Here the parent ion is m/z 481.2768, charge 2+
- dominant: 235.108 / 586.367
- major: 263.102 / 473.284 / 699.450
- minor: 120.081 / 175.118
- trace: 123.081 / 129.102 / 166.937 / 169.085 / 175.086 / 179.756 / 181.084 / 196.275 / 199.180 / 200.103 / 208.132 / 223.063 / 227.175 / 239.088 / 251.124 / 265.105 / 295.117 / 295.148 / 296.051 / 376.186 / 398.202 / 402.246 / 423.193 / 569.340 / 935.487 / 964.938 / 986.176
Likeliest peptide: DFILAQVR
Confidence in the match: secure
Modified residues: none; Formula: C44H72N12O12; Calculated mass: 960.5393 Da; Explained intensity: 84%; Bond coverage: 5 of 7; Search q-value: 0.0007; Protein: Pyruvate:ferredoxin oxidoreductase (pfo, Q183B6); Position in protein: 1137-1144; Taxon: Clostridioides difficile; Precursor neutral mass: 960.539 Da; Stretches of unproven order: D1-F2, Q6-V7
Identified fragments: 175.118 y1, 402.246 y3, 473.284 y4, 586.367 y5, 699.450 y6, 263.102 b2, 376.186 b3, 569.340 y5-NH3, 235.108 a2, 199.180 int(IL-CO), 200.103 int(AQ), 227.175 int(IL), 120.081 imm F

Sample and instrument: The sample was obtained from Clostridioides difficile 630. The study follows the proteome of Clostridioides difficile 630Δerm adapting to a sublethal dose of the antimicrobial peptide nisin. Cultures in three biological replicates were sampled before treatment and 90 and 180 min after nisin addition. Cytosolic and membrane-enriched fractions were analysed separately by gel-based LC-MS/MS. Experimental condition: strain: 630Δerm; genotype: wild type; material: cells; medium: brain heart infusion; treatment: none (control, before nisin); time: 0 min; extract: membrane fraction; method: Q Exactive, top10 DDA. enzyme=trypsin. Fragment ions were generated by HCD.